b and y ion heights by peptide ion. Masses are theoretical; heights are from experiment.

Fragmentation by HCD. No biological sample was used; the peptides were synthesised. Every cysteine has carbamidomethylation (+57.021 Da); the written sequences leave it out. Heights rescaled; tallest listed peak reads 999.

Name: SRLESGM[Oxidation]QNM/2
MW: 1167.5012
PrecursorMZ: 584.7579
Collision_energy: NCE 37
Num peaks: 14
150.058 190 y1+
244.140 138 b2+
264.101 140 y2+
287.153 14 b5++
315.664 42 b6++
357.224 68 b3+
389.182 132 b7++
392.160 18 y3+
486.267 474 b4+
573.299 214 b5+
630.321 999 b6+
777.356 565 b7+
905.415 144 b8+
1019.457 44 b9+

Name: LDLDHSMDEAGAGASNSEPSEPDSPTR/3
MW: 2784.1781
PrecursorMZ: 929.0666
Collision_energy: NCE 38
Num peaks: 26
175.119 237 y1+
229.118 46 b2+
373.219 138 y3+
460.251 860 y4+
493.233 58 y9++
575.278 59 y5+
592.748 44 b11++
594.288 121 b5+
672.331 688 y6+
681.320 148 b6+
801.356 94 y16++
801.374 94 y7+
812.361 81 b7+
888.406 176 y8+
927.388 153 b8+
985.458 999 y9+
1056.430 155 b9+
1057.434 99 b21++
1114.501 78 y10+
1127.467 98 b10+
1184.489 126 b11+
1201.533 100 y11+
1255.517 63 b25++
1255.526 63 b12+
1312.547 47 b13+
1315.576 51 y12+

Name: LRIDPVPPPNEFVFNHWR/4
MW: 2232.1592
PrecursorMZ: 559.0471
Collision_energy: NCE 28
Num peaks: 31
175.119 25 y1+
249.632 9 y3++
249.655 36 b4++
270.192 8 b2+
298.182 133 b5++
306.654 7 y4++
347.716 34 b6++
361.198 24 y2+
380.188 17 y5++
383.277 9 b3+
396.242 16 b7++
449.219 24 y10+++
481.570 166 y11+++
498.303 333 b4+
503.256 10 y7++
513.921 579 y12+++
595.356 642 b5+
612.300 39 y4+
624.799 19 y9++
673.325 245 y10++
688.372 15 b12++
694.425 563 b6+
721.852 720 y11++
759.369 66 y5+
770.378 999 y12++
858.437 21 y6+
925.952 6 y15++
1005.505 21 y7+
1134.548 10 y8+
1248.591 7 y9+
1345.644 45 y10+

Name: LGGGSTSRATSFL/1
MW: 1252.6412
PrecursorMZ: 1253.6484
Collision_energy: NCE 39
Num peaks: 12
228.134 41 b3+
279.170 79 y2+
285.156 148 b4+
372.188 93 b5+
473.235 55 b6+
694.388 82 y6+
716.369 235 b8+
781.420 107 y7+
882.468 74 y8+
975.485 60 b11+
1122.554 165 b12+
1140.564 999 y12+

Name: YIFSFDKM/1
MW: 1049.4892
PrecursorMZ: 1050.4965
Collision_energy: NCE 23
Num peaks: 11
277.155 165 b2+
278.153 155 y2+
393.180 187 y3+
424.223 111 b3+
511.255 262 b4+
540.249 228 y4+
627.281 385 y5+
658.324 148 b5+
773.350 771 b6+
774.349 731 y6+
901.445 999 b7+

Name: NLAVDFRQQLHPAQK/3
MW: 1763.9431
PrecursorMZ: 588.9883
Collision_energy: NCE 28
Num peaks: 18
147.113 40 y1+
228.134 216 b2+
275.171 17 y2+
299.171 118 b3+
398.240 10 b4+
443.261 151 y4+
553.315 10 y9++
580.320 33 y5+
626.849 188 y10++
661.852 9 b11++
684.363 166 y11++
710.378 5 b12++
733.897 351 y12++
745.897 7 b13++
769.415 999 y13++
809.926 11 b14++
825.957 21 y14++
949.521 8 y8+

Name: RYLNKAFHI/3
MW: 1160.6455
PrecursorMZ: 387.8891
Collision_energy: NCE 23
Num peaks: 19
132.102 215 y1+
244.137 26 y4++
269.161 144 y2+
308.184 69 y5++
320.172 156 b2+
338.200 12 b5++
365.206 105 y6++
373.719 92 b6++
416.229 146 y3+
433.256 361 b3+
447.253 74 b7++
487.266 327 y4+
515.783 999 b8++
547.299 245 b4+
615.361 90 y5+
675.394 45 b5+
729.404 31 y6+
746.431 9 b6+
893.499 11 b7+

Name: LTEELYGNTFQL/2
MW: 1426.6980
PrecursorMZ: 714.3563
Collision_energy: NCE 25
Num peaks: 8
132.102 910 y1+
215.139 409 b2+
260.160 999 y2+
473.224 868 b4+
586.308 644 b5+
679.341 601 y6+
842.404 589 y7+
1021.484 587 b9+